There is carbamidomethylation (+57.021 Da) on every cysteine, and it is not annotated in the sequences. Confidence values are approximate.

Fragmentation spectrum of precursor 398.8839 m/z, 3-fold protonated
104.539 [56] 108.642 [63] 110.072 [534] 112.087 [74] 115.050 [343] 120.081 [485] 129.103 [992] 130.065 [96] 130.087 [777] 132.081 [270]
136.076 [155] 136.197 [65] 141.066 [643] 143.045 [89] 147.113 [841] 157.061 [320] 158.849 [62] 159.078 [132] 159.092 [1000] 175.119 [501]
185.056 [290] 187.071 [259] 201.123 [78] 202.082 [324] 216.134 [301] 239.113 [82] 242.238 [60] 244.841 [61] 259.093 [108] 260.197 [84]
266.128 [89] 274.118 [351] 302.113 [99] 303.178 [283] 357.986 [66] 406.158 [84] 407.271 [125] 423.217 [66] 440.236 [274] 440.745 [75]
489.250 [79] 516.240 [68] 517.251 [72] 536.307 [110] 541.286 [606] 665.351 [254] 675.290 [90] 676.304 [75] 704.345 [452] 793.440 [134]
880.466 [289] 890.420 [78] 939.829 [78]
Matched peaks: 147.113: y1, 260.197: y2, 407.271: y3, 536.307: y4, 665.351: y5, 793.440: y6, 880.466: y7, 440.745: y7 2+, 541.286: y9 2+, 201.123: b2, 129.103: y1-H2O, 130.087: y1-NH3, 489.250: y8-NH3 2+, 406.158: internal-EEF, 120.081: immonium F
Candidate: ISNSKEEFIK
Reliability: confident, 99%
Mods: none; Molecular formula: C53H87N13O18; Theoretical neutral mass: 1193.6292 Da; Precursor mass error: +0.6 ppm; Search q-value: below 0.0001; Species: Neurospora crassa; Precursor neutral mass: 1193.630 Da; Stretches of unproven order: none

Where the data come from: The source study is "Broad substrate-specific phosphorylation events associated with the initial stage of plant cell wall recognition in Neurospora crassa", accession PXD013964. Sample origin: Neurospora crassa. Sample details: strain: FGSC 2489; genotype: wild type; medium: Vogel's salts, pre-grown on 2% sucrose; treatment: D-galacturonic acid + L-rhamnose; dose: 1 mM each; time: 2 minute. Enzyme used for proteolysis: trypsin. Instrument for these spectra: Q Exactive.